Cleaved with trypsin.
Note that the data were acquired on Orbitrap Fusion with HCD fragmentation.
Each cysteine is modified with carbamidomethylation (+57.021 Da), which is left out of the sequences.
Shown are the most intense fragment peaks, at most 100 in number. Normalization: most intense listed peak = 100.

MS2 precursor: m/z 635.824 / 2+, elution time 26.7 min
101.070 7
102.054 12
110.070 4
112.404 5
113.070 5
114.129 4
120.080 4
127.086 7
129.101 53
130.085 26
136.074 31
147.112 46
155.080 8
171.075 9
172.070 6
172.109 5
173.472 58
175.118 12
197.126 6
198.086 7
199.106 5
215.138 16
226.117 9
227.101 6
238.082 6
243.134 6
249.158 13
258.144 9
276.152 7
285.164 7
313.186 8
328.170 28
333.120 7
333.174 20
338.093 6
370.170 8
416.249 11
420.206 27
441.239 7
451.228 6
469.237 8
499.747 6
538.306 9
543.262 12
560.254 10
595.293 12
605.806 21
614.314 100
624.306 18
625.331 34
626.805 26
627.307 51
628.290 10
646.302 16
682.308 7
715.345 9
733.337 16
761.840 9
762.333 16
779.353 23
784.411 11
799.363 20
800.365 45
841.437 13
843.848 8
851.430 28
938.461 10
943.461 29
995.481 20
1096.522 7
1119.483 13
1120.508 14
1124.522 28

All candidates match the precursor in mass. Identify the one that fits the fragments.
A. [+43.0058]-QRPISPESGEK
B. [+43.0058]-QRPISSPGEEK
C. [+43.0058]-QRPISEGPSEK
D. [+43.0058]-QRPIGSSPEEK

It's A: [+43.0058]-QRPISPESGEK. Match counts for b and y ions: 15 for A, 11 for B, 11 for C and 9 for D.

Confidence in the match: high
Labelled peaks:
ion	m/z
immonium Q	101.070
immonium E	102.054
y1-H2O	129.101
y1-NH3	130.085
y1	147.112
b1	172.070
y2-H2O	258.144
y2	276.152
b2	328.170
y3	333.174
y4	420.206
b4	538.306
b5	625.331
p-NH3^2	627.307
y6-H2O	628.290
y6	646.302
y7	733.337
b7	851.430
b8	938.461
y9	943.461
b9	995.481
a10	1096.522
b10	1124.522